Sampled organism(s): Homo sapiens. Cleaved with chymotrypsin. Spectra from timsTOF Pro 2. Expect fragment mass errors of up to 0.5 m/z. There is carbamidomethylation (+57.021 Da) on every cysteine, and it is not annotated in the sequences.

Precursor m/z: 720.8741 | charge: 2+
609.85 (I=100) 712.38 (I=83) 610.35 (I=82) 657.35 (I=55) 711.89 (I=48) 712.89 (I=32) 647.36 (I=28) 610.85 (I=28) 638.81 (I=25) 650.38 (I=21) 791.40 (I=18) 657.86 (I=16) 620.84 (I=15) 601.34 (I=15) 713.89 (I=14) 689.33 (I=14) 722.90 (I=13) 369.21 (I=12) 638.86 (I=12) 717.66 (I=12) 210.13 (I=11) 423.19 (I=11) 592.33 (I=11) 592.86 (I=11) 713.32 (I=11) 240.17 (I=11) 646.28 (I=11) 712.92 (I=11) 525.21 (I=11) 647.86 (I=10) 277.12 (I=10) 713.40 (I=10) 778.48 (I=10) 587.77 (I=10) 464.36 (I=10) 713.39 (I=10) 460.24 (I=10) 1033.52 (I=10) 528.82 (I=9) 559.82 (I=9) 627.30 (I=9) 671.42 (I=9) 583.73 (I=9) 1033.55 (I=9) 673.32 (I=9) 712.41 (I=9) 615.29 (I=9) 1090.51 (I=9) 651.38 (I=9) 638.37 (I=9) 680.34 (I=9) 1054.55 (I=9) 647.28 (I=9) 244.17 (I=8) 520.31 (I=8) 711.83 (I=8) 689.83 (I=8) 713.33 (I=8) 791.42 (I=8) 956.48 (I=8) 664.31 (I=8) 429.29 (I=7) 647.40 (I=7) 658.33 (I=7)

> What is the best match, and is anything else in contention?
KEEFEKNKGKGF (99%)

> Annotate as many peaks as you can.
b2-H2O = 240.17; b3-H2O = 369.21; y10++ = 592.33; b10++ = 609.85; b5-NH3 = 646.28; y6 = 650.38; y6 M+1 = 651.38; prec-H2O++ = 711.89; y7 = 778.48; b6 = 791.40; b8 = 1033.52; y9 = 1054.55; b9 = 1090.51

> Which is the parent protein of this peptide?
LIM and SH3 domain protein 1 (LASP1, Q14847), residues 87 to 98.